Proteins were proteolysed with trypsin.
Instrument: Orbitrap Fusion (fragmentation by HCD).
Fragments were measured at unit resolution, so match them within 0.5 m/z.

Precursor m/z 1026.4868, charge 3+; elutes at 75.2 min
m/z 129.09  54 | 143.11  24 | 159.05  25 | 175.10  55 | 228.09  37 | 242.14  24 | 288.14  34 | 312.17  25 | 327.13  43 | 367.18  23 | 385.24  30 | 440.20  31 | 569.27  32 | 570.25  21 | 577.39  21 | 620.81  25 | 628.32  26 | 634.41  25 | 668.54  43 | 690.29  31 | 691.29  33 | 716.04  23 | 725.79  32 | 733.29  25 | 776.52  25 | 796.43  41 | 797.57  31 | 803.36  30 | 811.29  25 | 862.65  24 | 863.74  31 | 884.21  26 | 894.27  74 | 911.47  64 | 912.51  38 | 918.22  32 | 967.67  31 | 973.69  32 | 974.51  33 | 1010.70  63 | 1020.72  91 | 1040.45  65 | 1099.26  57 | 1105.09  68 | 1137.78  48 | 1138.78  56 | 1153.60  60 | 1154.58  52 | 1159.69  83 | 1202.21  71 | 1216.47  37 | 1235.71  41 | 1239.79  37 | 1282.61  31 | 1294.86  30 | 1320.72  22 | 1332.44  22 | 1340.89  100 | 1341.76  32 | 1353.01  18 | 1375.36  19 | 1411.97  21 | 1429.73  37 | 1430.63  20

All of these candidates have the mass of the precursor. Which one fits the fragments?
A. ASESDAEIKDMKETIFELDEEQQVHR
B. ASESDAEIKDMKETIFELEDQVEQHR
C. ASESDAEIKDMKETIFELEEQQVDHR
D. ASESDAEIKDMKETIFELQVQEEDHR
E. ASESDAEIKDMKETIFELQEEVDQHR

Answer: B
A count of matched b and y ions gives 14 for A, 18 for B, 14 for C, 14 for D and 15 for E.

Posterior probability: 99%
Fragment annotation: y1 (175.10) | y2 (312.17) | y3 (440.20) | y4 (569.27) | y5 (668.54) | y6 (796.43) | y7 (911.47) | y8 (1040.45) | y9 (1153.60) | y9^2 (577.39) | y10 (1282.61) | y11 (1429.73) | y15^3 (634.41) | y21^2 (1294.86) | y21^3 (863.74) | b2 (159.05) | b3 (288.14) | b7 (690.29) | b8 (803.36) | b18-18^2 (1010.70) | p-18^3 (1020.72) | y7 isotope (912.51) | y9 isotope (1154.58) | y11 isotope (1430.63)